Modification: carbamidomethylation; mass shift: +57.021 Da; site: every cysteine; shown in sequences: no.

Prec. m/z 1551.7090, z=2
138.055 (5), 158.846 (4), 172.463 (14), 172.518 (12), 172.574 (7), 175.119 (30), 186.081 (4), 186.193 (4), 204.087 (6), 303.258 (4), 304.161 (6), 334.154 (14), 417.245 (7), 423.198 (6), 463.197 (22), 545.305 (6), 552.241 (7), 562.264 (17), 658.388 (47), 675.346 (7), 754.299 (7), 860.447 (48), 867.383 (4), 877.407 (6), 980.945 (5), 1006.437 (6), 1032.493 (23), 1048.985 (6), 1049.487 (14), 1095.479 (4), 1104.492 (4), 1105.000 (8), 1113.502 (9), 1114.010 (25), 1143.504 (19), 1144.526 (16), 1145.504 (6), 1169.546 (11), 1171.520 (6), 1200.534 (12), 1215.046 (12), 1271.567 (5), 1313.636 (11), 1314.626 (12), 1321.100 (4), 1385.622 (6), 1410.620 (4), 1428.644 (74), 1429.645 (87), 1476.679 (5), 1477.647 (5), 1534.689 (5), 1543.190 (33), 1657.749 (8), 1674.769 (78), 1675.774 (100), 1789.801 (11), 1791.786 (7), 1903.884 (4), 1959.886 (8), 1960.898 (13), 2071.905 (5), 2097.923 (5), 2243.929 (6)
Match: FWEVISDEHGIDPTGSYHGDSDLQLER
Match probability: 0.99
Mods: none
Mass error: +1.0 ppm
Share of listed intensity explained: 76%
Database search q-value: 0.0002
Measured neutral mass: 3101.403 Da
Order taken from the database: F1-W2, S6-D7, P13-T14, G15-Y17, G19-D20, S21-D22
Explained peaks: y1 at 175.119; y2 at 304.161; b2 at 334.154; y3 at 417.245; internal-HGID at 423.198; b3 at 463.197; y4 at 545.305; b4 at 562.264; y5 at 658.388; b5 at 675.346; y7 at 860.447; b7 at 877.407; y9 at 1032.493; y19++ at 1048.985; y19++ 13C at 1049.487; y20-H2O++ at 1104.492; y20-NH3++ at 1105.000; y20++ at 1113.502; b9 at 1143.504; y10 at 1169.546; b10 at 1200.534; b12-H2O at 1410.620; b12 at 1428.644; b12 13C at 1429.645; y13 at 1476.679; prec-NH3++ at 1543.190; y15-NH3 at 1657.749; y15 at 1674.769; y15 13C at 1675.774; y16 at 1789.801; y18 at 1959.886; y18 13C at 1960.898

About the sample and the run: This one is from Homo sapiens. Experimental condition: material: brain tissue; clinical group: control. Cleavage enzyme: trypsin. Instrument and fragmentation method: Q Exactive HF, HCD.